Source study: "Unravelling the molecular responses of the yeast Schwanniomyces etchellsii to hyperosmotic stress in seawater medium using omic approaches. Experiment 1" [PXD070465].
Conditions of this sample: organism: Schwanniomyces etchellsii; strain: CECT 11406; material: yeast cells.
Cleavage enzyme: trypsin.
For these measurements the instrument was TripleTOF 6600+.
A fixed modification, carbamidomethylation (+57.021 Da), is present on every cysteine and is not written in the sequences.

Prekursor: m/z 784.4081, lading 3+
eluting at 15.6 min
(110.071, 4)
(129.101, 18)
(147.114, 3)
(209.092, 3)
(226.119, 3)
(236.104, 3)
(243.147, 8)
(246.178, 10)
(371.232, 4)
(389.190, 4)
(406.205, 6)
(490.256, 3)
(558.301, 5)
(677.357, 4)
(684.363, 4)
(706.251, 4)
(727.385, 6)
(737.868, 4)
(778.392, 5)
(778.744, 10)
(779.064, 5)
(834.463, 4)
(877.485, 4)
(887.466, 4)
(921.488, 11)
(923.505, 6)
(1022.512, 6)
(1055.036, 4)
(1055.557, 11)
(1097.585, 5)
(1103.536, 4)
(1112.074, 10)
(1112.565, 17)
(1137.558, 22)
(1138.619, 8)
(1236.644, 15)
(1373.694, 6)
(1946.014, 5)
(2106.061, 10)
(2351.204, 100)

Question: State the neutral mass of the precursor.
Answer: Computed: 2350.202 Da. Method: (m/z − 1.00728) × 3.

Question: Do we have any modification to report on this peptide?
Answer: No reportable modification.

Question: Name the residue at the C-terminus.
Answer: K (lysine).

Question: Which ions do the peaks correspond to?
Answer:
m/z 110.071: imm(H)
m/z 129.101: y1-H2O+
m/z 147.114: y1+
m/z 226.119: b2-NH3+
m/z 243.147: b2+
m/z 246.178: y2+
m/z 371.232: AVTV internal
m/z 406.205: b3+
m/z 558.301: b10++
m/z 677.357: b6+
m/z 737.868: y14++
m/z 778.392: p-H2O+++
m/z 778.744: p-NH3+++
m/z 834.463: y8+
m/z 877.485: b8+
m/z 887.466: y17++
m/z 921.488: y9+
m/z 1055.036: y20++
m/z 1097.585: b10-H2O+
m/z 1103.536: y21-NH3++
m/z 1112.074: y21++
m/z 1137.558: y11+
m/z 1236.644: y12+
m/z 1373.694: y13+
m/z 1946.014: y19+
m/z 2106.061: b20+
m/z 2351.204: p+

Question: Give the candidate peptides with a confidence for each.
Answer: KNYTAVTVTHVDTSTSVVSDVK
ID confidence: 99%

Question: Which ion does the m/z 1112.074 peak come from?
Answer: The peak at m/z 1112.074 is the ion y21++, which here means the last 21 residues (NYTAVTVTHVDTSTSVVSDVK), charge 2+.

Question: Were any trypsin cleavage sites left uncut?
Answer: 1, after K1.

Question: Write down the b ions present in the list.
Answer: b2, b3, b6, b8, b10 and b20.

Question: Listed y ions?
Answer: y1, y2, y8, y9, y11, y12, y13, y14, y17, y19, y20 and y21.